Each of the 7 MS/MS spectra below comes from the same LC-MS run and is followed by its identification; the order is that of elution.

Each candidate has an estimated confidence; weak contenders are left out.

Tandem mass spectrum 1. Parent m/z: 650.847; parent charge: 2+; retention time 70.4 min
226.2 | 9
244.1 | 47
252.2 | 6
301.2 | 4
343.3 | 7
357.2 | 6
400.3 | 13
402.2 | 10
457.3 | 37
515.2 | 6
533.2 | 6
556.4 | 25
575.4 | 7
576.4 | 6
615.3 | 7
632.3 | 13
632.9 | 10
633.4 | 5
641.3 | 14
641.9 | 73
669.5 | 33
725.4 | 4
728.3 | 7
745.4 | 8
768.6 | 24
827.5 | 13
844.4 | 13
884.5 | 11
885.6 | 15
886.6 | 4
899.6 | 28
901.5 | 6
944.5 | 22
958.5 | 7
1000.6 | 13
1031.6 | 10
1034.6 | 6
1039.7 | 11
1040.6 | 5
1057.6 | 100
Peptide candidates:
1. NEGTMVLVGGVPK	near certain, 99%
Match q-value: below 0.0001 | Species: Prymnesium parvum
Fragment matches: y3 343.3; y4 400.3; y5 457.3; y6 556.4; y7 669.5; y8 768.6; y9 899.6; y10 1000.6; b3 301.2; b4 402.2; b5 533.2; b6 632.3; b7 745.4; b8 844.4; b9 901.5; b10 958.5; b5-H2O 515.2; b6-NH3 615.3; b7-NH3 728.3; b8-NH3 827.5; b9-NH3 884.5; y2-H2O or b2-H2O 226.2; b2 or y2 244.1; y11-H2O or b11-H2O 1039.7; y11 or b11 1057.6; precursor-H2O^2 641.9

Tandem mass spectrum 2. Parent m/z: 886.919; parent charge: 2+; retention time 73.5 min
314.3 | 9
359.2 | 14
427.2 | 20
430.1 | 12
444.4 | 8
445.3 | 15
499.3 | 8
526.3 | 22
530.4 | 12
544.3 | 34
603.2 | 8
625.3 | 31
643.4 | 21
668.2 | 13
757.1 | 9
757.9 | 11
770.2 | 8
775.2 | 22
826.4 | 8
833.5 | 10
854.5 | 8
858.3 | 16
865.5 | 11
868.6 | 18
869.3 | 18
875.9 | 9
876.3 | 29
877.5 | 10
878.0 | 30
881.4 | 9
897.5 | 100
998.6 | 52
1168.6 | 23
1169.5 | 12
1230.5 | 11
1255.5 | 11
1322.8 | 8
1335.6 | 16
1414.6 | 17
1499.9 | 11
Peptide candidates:
1. C[Carbamidomethyl]IEDSGLTPEQIASPR	near certain, 99%
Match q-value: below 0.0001 | Species: Prymnesium parvum
Fragment matches: y3 359.2; y4 430.1; y8 897.5; y9 998.6; y11 1168.6; y12 1255.5; y14 1499.9; b7 775.2; b8 876.3; b11 1230.5; b13 1414.6; y5-NH3 526.3; b8-H2O 858.3; precursor-H2O^2 878.0; y11 iso1 1169.5

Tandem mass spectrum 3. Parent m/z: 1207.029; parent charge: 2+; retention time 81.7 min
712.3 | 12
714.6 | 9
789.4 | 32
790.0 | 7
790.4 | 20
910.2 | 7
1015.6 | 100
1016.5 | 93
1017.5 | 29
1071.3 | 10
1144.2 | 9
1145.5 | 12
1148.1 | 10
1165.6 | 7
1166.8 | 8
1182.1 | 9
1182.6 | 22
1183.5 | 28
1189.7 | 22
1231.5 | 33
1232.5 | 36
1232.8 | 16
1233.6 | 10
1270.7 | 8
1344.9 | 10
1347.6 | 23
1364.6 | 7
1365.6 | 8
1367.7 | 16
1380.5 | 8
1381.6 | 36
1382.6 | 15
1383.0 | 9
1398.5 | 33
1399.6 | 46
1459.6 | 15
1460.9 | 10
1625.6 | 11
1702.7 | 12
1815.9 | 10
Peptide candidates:
1. SGQYYLNENISEPEPDSSPMR	very likely, 90%
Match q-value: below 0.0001 | Species: Prymnesium parvum
Fragment matches: y7 789.4; y9 1015.6; y11 1231.5; y12 1344.9; y18^2 1071.3; b6 712.3; b10 1182.6; b12 1398.5; b10-NH3 1165.6; b12-H2O 1380.5; b12-NH3 1381.6; b12-NH3 iso1 1382.6

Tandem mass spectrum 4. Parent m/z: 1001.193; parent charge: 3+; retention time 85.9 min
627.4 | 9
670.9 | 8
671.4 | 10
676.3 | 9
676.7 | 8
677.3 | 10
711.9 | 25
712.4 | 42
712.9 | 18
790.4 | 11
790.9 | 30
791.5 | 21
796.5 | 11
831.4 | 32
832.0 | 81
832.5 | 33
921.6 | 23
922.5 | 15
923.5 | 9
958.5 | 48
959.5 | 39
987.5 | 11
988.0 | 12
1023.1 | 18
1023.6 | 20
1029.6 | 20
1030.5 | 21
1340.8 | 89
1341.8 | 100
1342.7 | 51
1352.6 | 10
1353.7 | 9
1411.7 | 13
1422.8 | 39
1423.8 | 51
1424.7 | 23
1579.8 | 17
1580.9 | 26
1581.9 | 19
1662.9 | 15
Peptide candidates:
1. IFLHHSSVPYAVAPAAPTLAPVTEEEVR	very likely, 90%
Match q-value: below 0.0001 | Species: Prymnesium parvum
Fragment matches: y8 958.5; y9 1029.6; y12 1340.8; y12^2 670.9; y13 1411.7; y15 1579.8; y15^2 790.4; b13 1422.8; b13^2 712.4; b19^2 987.5; b12^2 or b20-H2O^3 676.3; b16^2 or y24^3 831.4; b8 or b18-H2O^2 921.6

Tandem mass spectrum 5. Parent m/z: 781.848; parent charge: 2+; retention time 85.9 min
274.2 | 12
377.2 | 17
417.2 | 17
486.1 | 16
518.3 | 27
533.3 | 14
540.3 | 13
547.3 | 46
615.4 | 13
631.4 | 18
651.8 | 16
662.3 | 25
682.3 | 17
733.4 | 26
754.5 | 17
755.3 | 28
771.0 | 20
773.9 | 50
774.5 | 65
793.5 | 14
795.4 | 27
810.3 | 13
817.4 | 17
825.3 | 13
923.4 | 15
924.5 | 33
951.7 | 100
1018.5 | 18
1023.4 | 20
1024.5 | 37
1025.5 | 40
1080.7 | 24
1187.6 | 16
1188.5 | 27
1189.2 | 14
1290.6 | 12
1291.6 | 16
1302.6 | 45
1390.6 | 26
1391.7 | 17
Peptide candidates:
1. VYNYTEMEQMVR	very likely, 90%
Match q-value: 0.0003 | Species: Prymnesium parvum
Fragment matches: y2 274.2; y4 533.3; y5 662.3; y6 793.5; y8 1023.4; b3 377.2; b4 540.3

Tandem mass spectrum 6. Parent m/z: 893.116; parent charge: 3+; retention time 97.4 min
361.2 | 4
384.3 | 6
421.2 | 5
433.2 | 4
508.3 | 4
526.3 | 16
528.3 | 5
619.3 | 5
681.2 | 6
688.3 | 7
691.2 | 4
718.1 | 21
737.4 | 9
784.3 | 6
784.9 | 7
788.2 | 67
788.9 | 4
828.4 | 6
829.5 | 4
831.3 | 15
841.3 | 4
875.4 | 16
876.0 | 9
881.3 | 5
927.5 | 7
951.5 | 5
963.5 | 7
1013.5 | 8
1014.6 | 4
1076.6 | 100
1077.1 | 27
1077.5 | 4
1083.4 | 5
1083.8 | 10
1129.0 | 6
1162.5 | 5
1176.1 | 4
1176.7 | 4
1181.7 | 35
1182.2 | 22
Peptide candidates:
1. GEEPLPEEDLSQNNLFKPLAPPSR	very likely, 90%
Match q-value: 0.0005 | Species: Prymnesium parvum
Fragment matches: y7 737.4; y8^2 433.2; y14^2 784.9; y17^2 963.5; y19^2 1076.6; y19^3 718.1; y21^2 1181.7; y21^3 788.2; y22^3 831.3; b5 526.3; b8 881.3; b5-H2O 508.3

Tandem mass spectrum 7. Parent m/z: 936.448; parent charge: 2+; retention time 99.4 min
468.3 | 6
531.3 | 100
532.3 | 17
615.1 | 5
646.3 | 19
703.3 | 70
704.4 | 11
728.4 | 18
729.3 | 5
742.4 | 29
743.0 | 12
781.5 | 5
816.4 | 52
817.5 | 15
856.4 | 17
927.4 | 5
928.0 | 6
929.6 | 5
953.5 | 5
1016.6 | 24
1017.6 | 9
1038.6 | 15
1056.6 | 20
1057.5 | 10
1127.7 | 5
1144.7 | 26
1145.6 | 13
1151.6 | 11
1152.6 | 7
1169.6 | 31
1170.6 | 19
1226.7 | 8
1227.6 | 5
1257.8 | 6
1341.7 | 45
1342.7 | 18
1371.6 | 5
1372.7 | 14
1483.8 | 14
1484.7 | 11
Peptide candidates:
1. GEERGVEVAWGGGGEGAVR	very likely, 90%
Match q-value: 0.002 | Species: Prymnesium parvum
Fragment matches: y5 531.3; y11 1016.6; b8 856.4; b11 1170.6; b14 1341.7; y9-NH3 742.4; y13-H2O 1226.7; y5 iso1 532.3; y11 iso1 1017.6; b14 iso1 1342.7

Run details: Taxonomy: Prymnesium parvum. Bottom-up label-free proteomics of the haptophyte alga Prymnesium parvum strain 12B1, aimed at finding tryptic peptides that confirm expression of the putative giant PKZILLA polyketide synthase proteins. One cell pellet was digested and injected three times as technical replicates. Recorded for this sample: strain: 12B1; material: lyophilized cell pellet; extract: tryptic peptides (urea/SDS lysate). The proteins underwent trypsin digestion. Setup: Orbitrap Fusion, CID. The fragment scans are low resolution (about ±0.5 m/z).